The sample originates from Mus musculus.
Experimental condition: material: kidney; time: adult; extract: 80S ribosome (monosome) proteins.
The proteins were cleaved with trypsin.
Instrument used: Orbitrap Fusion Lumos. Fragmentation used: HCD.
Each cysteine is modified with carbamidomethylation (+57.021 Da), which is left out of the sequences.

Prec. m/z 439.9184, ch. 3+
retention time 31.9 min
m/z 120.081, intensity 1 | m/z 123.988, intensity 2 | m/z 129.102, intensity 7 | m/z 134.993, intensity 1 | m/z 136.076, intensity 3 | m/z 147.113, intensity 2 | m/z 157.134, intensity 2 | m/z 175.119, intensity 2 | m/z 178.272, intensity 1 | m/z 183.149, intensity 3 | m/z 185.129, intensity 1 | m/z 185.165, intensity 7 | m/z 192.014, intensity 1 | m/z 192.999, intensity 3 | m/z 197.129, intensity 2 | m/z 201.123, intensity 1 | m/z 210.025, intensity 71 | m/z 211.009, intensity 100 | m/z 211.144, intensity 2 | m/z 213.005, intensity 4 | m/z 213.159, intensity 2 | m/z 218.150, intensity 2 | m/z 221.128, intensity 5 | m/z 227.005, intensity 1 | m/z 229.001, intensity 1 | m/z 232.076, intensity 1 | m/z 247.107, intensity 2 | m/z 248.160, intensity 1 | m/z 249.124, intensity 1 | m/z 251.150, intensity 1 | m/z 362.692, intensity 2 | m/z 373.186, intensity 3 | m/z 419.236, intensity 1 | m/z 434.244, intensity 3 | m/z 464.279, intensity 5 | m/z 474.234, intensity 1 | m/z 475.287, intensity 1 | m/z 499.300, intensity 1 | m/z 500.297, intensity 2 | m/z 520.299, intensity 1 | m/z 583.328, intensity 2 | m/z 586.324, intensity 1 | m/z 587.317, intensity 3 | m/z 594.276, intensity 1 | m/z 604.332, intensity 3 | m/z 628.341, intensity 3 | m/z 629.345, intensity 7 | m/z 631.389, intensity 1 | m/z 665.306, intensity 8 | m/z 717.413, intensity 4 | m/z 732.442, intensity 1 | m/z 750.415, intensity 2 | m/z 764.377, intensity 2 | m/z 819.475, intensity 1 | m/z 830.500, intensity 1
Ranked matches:
1) QYVPIIEKEAK - 90%
Modified residues: none; Calculated mass: 1316.7340 Da; Precursor error: -0.5 ppm; Backbone bonds with an ion: 7 of 10; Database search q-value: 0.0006; Organism: Mus musculus; Residues whose order the peaks leave open: Q1-V3, K8-E9
Annotated peaks: 129.102 [y1-H2O], 136.076 [immonium Y], 147.113 [y1], 201.123 [y2-NH3], 218.150 [y2], 373.186 [b3-H2O], 434.244 [prec-NH3^3], 464.279 [y8^2], 475.287 [y4], 583.328 [b5-H2O], 586.324 [b10^2], 604.332 [y5], 717.413 [y6], 830.500 [y7]